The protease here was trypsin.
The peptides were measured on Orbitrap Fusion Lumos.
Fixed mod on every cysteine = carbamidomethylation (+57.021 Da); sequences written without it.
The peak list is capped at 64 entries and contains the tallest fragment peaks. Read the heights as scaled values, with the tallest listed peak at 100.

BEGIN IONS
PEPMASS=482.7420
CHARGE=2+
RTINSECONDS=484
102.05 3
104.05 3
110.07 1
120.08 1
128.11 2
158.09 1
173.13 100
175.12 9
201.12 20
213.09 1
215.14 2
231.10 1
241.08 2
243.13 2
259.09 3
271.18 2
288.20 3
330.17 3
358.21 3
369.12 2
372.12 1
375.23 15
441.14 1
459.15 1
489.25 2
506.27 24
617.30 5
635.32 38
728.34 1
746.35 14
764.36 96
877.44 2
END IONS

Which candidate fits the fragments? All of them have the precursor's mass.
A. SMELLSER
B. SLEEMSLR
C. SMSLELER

B. Matched b and y fragment ions: 2 for A, 9 for B and 2 for C.

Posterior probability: 0.99
Assigned peaks: 175.12 y1, 288.20 y2, 375.23 y3, 506.27 y4, 635.32 y5, 764.36 y6, 877.44 y7, 201.12 b2, 330.17 b3, 158.09 y1-NH3, 271.18 y2-NH3, 358.21 y3-NH3, 489.25 y4-NH3, 617.30 y5-H2O, 746.35 y6-H2O, 173.13 a2, 215.14 internal LE-CO, 231.10 internal EE-CO, 241.08 internal EE-H2O, 243.13 internal LE, 259.09 internal EE, 102.05 Imm-E, 104.05 Imm-M